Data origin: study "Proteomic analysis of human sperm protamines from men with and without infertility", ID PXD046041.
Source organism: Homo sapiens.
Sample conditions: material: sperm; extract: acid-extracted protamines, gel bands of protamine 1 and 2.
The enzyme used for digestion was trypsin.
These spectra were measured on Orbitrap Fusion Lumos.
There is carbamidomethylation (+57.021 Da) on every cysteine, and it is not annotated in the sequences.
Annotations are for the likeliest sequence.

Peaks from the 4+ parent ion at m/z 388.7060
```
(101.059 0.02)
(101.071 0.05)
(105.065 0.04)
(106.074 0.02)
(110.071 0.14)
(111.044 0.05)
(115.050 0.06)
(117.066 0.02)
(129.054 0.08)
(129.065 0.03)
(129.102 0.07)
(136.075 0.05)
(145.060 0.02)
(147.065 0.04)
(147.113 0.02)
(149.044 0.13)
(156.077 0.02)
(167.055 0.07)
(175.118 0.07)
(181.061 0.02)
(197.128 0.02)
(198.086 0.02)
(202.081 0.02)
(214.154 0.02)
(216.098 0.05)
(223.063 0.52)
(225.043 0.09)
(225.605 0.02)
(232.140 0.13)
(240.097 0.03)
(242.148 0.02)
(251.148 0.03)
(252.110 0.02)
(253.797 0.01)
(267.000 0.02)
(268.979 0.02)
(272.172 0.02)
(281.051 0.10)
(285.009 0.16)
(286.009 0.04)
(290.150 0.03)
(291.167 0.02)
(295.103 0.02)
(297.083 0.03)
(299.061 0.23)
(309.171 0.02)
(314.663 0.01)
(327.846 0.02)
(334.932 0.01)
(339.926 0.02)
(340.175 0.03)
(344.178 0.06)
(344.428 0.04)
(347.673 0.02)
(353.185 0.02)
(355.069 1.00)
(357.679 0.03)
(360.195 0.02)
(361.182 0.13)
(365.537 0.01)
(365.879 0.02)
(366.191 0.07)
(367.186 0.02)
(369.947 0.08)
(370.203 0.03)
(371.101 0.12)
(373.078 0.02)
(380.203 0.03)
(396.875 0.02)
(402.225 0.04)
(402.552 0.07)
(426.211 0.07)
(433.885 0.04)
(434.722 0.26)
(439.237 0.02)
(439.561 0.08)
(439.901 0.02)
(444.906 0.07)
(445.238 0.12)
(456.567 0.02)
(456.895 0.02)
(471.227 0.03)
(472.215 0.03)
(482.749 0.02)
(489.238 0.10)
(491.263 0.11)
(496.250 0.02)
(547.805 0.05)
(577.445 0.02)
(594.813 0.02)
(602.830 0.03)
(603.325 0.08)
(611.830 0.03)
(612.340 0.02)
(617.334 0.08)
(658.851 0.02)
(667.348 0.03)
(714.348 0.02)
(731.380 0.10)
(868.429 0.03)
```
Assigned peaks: 101.071 is imm(Q); 110.071 is imm(H); 115.050 is b2; 175.118 is y1; 202.081 is b3; 232.140 is y2; 290.150 is y7^3; 309.171 is y5^2; 327.846 is y8^3; 357.679 is y6-17^2; 360.195 is y12^4; 361.182 is y3; 365.537 is y9^3; 366.191 is y6^2; 380.203 is int HNK; 426.211 is y7-17^2; 434.722 is y7^2; 471.227 is y4-18; 472.215 is y4-17; 482.749 is y8-17^2; 489.238 is y4; 491.263 is y8^2; 547.805 is y9^2; 602.830 is y10-18^2; 603.325 is y10-17^2; 611.830 is y10^2; 617.334 is y5; 714.348 is y6-17; 731.380 is y6; 868.429 is y7
Matches:
1. GGSQQLLHNKQEGR, 99%
Calculated mass: 1550.7914 Da
Precursor error: +2.3 ppm
Intensity explained: 30%
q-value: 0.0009
Protein match: Semenogelin-1 (SEMG1, P04279)
Residues: 101-114
Precursor neutral mass: 1550.795 Da
Cleavage: one end was not made by the enzyme
Residues the ladder does not order: none